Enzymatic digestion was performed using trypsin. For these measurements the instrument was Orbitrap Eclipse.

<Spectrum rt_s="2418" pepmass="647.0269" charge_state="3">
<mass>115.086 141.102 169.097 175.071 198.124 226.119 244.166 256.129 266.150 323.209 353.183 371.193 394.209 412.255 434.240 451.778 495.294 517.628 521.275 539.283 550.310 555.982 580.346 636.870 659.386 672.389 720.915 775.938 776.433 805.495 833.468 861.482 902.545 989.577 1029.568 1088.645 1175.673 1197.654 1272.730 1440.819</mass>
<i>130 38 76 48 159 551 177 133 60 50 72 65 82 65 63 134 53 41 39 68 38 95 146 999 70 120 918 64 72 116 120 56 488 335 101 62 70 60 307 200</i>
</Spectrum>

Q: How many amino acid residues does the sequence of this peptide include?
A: Its length is 20 residues.

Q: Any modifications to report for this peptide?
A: No modifications to list.

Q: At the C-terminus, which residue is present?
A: K, that is, lysine.

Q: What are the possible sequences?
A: SSVPQPAPSVSPPKPAPAPK (99%)

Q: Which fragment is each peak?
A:
141.102,internal PA-CO
169.097,internal PA
175.071,b2
198.124,internal PQ-CO
226.119,internal PQ
244.166,y2
256.129,b3-H2O
266.150,internal PAP
323.209,internal PPK
353.183,b4-H2O
371.193,b4
394.209,internal PQPA
412.255,y4
434.240,internal PAPAP
451.778,y9++
495.294,y10++
539.283,internal PAPSVS
555.982,y17+++
580.346,y6
636.870,y13++
672.389,y14++
720.915,y15++
775.938,y16-H2O++
776.433,y16-NH3++
805.495,y8
833.468,y17++
902.545,y9
989.577,y10
1088.645,y11
1175.673,y12
1272.730,y13
1440.819,y15